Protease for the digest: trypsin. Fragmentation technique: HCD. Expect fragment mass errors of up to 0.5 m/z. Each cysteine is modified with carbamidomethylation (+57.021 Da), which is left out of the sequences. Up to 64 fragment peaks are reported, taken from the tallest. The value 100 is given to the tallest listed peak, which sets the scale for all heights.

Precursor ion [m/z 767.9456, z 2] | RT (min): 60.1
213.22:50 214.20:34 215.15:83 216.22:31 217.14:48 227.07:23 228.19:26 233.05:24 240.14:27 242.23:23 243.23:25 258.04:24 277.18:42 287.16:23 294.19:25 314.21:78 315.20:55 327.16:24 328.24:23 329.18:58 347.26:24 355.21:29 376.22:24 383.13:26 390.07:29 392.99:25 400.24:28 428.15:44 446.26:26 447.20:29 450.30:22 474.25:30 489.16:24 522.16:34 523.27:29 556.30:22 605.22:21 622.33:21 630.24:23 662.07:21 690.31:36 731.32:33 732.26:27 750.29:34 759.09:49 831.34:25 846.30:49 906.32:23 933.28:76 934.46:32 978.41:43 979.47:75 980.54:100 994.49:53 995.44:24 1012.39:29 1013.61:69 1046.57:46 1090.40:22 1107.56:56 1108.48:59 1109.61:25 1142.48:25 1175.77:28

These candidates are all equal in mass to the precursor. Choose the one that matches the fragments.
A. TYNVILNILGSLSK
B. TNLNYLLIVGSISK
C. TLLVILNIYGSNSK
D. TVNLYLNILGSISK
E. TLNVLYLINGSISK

E, that is, TLNVLYLINGSISK. For the b and y ions, the match counts are 2 for A, 3 for B, 4 for C, 5 for D and 8 for E.

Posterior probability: 99%
Fragment ions: {"b2": 215.15, "b3": 329.18, "y3": 347.26, "a4": 400.24, "b4": 428.15, "y6": 605.22, "parent-H2O++": 759.09, "y8": 831.34, "y9": 994.49, "y9 iso1": 995.44, "y10": 1107.56}